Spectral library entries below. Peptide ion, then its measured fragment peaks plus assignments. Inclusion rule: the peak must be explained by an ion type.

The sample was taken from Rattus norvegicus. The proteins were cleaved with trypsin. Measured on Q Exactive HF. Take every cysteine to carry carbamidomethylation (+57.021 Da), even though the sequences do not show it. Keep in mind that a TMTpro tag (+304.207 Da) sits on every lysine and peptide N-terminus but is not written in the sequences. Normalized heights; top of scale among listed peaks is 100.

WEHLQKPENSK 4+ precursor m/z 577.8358
(757.396,100) b3
(878.490,70) y5
(620.337,62) b2
(110.071,57) imm H
(998.540,44) b5
(1430.842,35) b6
(729.401,28) a3
(305.215,26) intact tag
(870.479,25) b4
(1310.793,24) y6
(652.396,20) y3
(1438.851,15) y7
(451.320,13) y1
(538.352,13) y2
(2308.326,12) p
(1402.844,11) a6
(491.295,11) b1
(1551.936,10) y8
(781.438,10) y4
(1421.829,8) y7-NH3
(842.483,8) a4
(561.369,7) internal QK
(592.342,6) a2
(970.544,6) a5
(861.464,5) y5-NH3
Confidence: confident, 99%

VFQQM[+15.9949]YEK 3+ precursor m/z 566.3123
(404.283,100) b1
(451.320,94) y1
(551.352,86) b2
(679.411,71) b3
(580.363,52) y2
(120.081,51) imm F
(743.427,49) y3
(136.076,37) imm Y
(305.215,28) intact tag
(807.470,26) b4
(562.353,15) y2-H2O
(376.289,15) a1
(276.135,12) internal FQ
(651.415,9) a3
(790.443,8) b4-NH3
(523.356,7) a2
Confidence: confident, 99%

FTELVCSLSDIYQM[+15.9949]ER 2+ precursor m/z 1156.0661
(791.405,100) y6-CH4SO
(795.457,98) b4
(894.526,88) b5
(682.374,88) b3
(1353.610,76) y11-CH4SO
(452.283,71) b1
(1456.732,52) b10
(1452.679,49) y12-CH4SO
(1795.854,45) y15-CH4SO
(855.403,43) y6
(175.119,40) y1
(1565.764,39) y13-CH4SO
(305.215,37) intact tag
(1193.580,32) y10-CH4SO
(1054.556,30) b6
(1417.608,28) y11
(553.331,27) b2
(424.288,24) a1
(1694.804,22) y14-CH4SO
(993.464,22) y8-CH4SO
(1141.588,20) b7
Confidence: confident, 99%

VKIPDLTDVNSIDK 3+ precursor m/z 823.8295
(1490.909,100) b8
(1161.750,62) b5
(949.670,53) b3
(451.320,39) y1
(566.347,37) y2
(880.507,32) y5
(836.585,32) b2
(1704.019,27) b10
(1520.814,27) y11
(1589.977,25) b9
(766.465,25) y4
(404.283,17) b1
(979.576,16) y6
(679.430,16) y3
(1274.834,15) b6
(305.215,14) intact tag
(921.675,14) a3
(1375.882,13) b7
(1308.735,13) y9
(1791.053,12) b11
(1773.041,12) b11-H2O
(1094.603,11) y7
(2019.162,9) b13
(1195.651,9) y8
Confidence: confident, 99%